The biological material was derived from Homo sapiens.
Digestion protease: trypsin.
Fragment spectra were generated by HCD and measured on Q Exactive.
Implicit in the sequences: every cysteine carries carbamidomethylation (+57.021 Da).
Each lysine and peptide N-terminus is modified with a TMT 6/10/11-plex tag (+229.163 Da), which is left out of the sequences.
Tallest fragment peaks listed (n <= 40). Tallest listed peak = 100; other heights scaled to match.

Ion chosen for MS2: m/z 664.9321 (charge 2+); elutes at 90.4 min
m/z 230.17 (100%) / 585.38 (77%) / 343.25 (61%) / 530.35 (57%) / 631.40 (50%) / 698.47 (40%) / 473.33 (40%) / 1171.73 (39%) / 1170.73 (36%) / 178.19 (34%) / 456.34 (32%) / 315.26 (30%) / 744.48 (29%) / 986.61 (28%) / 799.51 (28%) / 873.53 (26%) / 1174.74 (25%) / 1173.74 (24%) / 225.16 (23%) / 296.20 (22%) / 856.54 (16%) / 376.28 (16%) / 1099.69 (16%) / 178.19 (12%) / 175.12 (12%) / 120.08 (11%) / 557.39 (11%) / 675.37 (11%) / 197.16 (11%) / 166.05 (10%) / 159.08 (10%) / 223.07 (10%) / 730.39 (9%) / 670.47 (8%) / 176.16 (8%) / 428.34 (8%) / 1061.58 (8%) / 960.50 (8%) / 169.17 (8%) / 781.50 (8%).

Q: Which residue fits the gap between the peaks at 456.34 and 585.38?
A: The peaks are 129.04 apart, matching glutamate (E) with residue mass 129.04.

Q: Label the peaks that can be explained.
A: [(376.28, "y1"), (473.33, "y2"), (530.35, "y3"), (631.40, "y4"), (744.48, "y5"), (873.53, "y6"), (986.61, "y7"), (343.25, "b1"), (456.34, "b2"), (585.38, "b3"), (698.47, "b4"), (799.51, "b5"), (856.54, "b6"), (781.50, "b5-18"), (315.26, "a1"), (428.34, "a2"), (557.39, "a3"), (670.47, "a4"), (159.08, "int TG"), (230.17, "intact tag")]

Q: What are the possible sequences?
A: LLELTGPK
P(correct): 0.99
Next best: -

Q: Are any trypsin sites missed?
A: It has none.